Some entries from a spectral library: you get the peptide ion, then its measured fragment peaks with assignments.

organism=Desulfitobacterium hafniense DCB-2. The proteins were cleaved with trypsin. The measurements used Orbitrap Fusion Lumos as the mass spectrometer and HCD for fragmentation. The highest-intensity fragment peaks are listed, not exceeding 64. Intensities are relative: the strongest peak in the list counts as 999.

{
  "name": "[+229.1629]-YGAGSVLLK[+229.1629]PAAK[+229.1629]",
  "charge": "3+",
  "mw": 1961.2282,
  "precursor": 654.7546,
  "mzs": [176.161,178.252,186.154,188.161,230.172,301.209,313.246,365.241,376.278,386.263,393.236,447.316,450.258,457.280,486.837,493.301,518.354,521.296,543.381,543.882,578.317,584.438,599.922,615.407,618.879,637.355,647.341,660.430,660.932,665.350,674.429,674.930,721.986,736.424,746.409,764.419,785.514,786.016,814.541,815.541,849.508,867.046,867.547,877.504,902.565,903.066,927.626,928.625,955.619,972.667,990.589,1007.615,1041.711,1085.752,1118.683,1150.682,1162.726,1189.722,1190.723,1193.730,1198.837,1645.992,1646.996,1648.993],
  "intensities": [55,50,30,94,999,41,41,95,193,44,119,128,88,48,75,50,84,76,35,44,73,33,34,933,31,66,36,98,112,260,215,236,32,99,34,282,48,54,41,71,43,44,78,269,116,424,36,38,43,118,168,116,34,46,36,51,34,64,143,45,36,34,54,63],
  "assignment": ["","","","","intact tag","","","a1+","y1+","","b1+","y2+","b2+","","y5++","a3+","y3+","b3+","y6++","y6++ M+1","b4+","internal-LLK[+229.1629]","y7++","y4+","","a5+","b5-H2O+","","","b5+","b9++","b9++ M+1","","a6+","b6-H2O+","b6+","y12++","y12++ M+1","","","a7+","","","b7+","","","","","","y5+","b8+","","","y6+","","","","","","","y7+","","",""]
}
Confidence: 99%

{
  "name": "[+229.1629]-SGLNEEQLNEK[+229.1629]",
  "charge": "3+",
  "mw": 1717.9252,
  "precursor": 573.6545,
  "mzs": [101.072,102.056,173.151,175.120,196.146,197.130,214.157,216.100,226.084,228.136,230.172,240.100,241.084,244.095,258.111,259.095,292.176,308.163,310.106,313.247,317.205,343.193,351.133,356.216,357.190,365.704,374.227,376.279,398.709,401.218,421.754,459.317,487.313,504.339,505.323,515.308,556.335,564.820,583.346,584.330,601.357,602.340,619.367,630.336,702.405,712.389,713.375,715.426,730.400,732.453,743.422,745.387,826.460,831.449,841.434,842.422,843.486,859.444,860.512,876.471,941.497,959.509,969.493,987.504],
  "intensities": [90,256,26,34,27,78,38,32,66,33,402,134,116,82,51,50,31,31,27,48,92,50,27,27,48,67,378,580,64,34,30,251,751,69,499,35,44,27,28,68,951,210,999,126,317,29,78,100,938,386,31,28,44,221,44,36,107,637,87,109,28,131,43,362],
  "assignment": ["imm Q","imm E","","","","","","internal-NE-CO","internal-NE-H2O","internal-LN","intact tag","internal-EQ-H2O","internal-EE-H2O","internal-NE","internal-EQ","internal-EE","","","","","b1+","","","b2-H2O+","","","b2+","y1+","","","y5-H2O++","a3+","b3+","","y2+","","","","b4-H2O+","b4-NH3+","b4+","y3-NH3+","y3+","","a5+","b5-H2O+","b5-NH3+","y4-NH3+","b5+","y4+","","","","a6+","b6-H2O+","b6-NH3+","y5-NH3+","b6+","y5+","","","a7+","b7-H2O+","b7+"]
}
Confidence: 99%